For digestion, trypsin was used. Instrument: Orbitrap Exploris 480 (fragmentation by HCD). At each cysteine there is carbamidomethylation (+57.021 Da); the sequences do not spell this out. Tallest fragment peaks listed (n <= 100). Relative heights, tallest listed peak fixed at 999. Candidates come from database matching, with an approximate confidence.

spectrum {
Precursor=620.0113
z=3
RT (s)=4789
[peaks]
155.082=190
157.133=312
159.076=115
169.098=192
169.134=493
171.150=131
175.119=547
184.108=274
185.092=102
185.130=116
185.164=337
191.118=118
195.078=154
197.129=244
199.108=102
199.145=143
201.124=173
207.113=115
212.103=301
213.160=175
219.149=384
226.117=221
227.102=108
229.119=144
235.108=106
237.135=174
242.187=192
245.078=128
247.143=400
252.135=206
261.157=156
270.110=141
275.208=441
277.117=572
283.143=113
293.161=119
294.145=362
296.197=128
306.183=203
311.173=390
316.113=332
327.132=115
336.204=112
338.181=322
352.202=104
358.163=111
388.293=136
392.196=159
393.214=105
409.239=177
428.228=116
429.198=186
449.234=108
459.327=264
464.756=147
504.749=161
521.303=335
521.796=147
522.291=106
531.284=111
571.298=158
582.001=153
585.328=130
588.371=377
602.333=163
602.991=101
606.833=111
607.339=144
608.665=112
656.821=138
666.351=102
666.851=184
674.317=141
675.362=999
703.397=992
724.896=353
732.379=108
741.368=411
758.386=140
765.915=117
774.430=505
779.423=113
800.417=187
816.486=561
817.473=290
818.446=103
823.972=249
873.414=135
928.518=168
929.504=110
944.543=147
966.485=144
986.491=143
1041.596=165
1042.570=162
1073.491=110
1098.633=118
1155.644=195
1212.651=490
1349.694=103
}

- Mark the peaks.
  y13²⁺ 675.362
b7 703.397
y7 816.486
y15²⁺ 774.430
int. PV-CO 169.134
y12 1212.651
y2 275.208
b3 311.173
y5 588.371
b3-NH3 294.145
y14²⁺ 724.896
y9²⁺ 521.303
int. DEA 316.113
int. AL-CO 157.133
b2 212.103
a2 184.108
y4 459.327
y16²⁺ 823.972
int. PV 197.129
int. PQ 226.117
b12 1155.644
int. LK 242.187
int. GP 155.082
b9-NH3 800.417
int. IDEA 429.198
y13-NH3²⁺ 666.851
int. VH 237.135
int. ID-CO 201.124
y9 1041.596
b2-NH3 195.078
y17³⁺ 582.001
y8 944.543
int. ID 229.119
y12²⁺ 13C 607.339
int. VV 199.145
y3 388.293
int. VV-CO 171.150
int. PVV 296.197
int. DE 245.078
b3-H2O 293.161
y10 1098.633
y15-NH3²⁺ 765.915
int. AL 185.130
int. GPQ 283.143
int. VVH 336.204
int. IDE 358.163
y12²⁺ 606.833
b10-NH3²⁺ 449.234
b4-NH3 393.214
b7²⁺ 352.202
y13-H2O²⁺ 666.351

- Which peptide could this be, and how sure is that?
  NPVVVHGGGPQIDEALKK (99%)